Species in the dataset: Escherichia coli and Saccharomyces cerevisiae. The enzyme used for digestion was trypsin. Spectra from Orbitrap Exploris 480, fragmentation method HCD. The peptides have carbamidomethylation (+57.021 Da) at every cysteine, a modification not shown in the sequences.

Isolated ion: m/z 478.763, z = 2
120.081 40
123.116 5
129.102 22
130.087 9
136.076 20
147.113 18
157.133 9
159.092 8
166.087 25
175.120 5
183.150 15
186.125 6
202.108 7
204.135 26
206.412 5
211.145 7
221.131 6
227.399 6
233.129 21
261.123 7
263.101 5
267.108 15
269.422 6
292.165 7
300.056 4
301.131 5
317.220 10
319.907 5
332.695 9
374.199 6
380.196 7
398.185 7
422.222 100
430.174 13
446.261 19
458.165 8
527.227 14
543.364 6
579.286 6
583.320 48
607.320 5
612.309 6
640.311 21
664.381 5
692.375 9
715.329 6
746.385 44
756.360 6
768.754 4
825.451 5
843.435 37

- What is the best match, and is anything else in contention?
  LPYHELGK (0.99)

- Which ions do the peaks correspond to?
  129.102 y1-H2O; 130.087 y1-NH3; 136.076 Y immonium; 147.113 y1; 183.150 a2; 186.125 y2-H2O; 204.135 y2; 211.145 b2; 233.129 int. PY-CO; 261.123 int. PY; 267.108 int. HE; 292.165 y5(2+); 301.131 int. YH; 317.220 y3; 380.196 int. HEL; 398.185 int. PYH; 422.222 y7(2+); 430.174 int. YHE; 446.261 y4; 527.227 int. PYHE; 583.320 y5; 640.311 b5; 746.385 y6; 843.435 y7

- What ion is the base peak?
  That peak, m/z 422.222, is y7(2+): the last 7 residues (PYHELGK), charge 2+.